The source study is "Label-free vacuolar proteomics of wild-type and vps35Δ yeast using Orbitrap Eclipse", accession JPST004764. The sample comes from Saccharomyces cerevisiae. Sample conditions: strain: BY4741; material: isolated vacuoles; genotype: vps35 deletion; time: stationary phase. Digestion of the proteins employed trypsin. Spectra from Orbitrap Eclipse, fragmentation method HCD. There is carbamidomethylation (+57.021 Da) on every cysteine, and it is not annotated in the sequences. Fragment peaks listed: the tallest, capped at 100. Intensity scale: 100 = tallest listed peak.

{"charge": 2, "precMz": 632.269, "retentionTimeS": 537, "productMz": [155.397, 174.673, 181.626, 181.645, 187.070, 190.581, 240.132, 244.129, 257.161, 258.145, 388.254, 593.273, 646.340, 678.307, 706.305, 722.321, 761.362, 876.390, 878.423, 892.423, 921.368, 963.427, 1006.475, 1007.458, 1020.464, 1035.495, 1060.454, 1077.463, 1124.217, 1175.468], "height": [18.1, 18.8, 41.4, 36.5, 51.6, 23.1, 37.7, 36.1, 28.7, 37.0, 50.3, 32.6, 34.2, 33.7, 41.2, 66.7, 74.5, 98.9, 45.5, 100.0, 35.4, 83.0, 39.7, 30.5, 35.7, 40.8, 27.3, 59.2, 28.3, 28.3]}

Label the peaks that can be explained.
876.390 -> y7+; 963.427 -> y8+; 761.362 -> y6+; 1077.463 -> y9+; 187.070 -> b2+; 388.254 -> y3+; 258.145 -> y2-NH3+; 646.340 -> y5+; 257.161 -> y2-H2O+; 1175.468 -> y10-NH3+

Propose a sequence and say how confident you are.
ADNSDDEELQK
Assignment confidence: 99%

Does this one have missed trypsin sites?
The peptide contains none.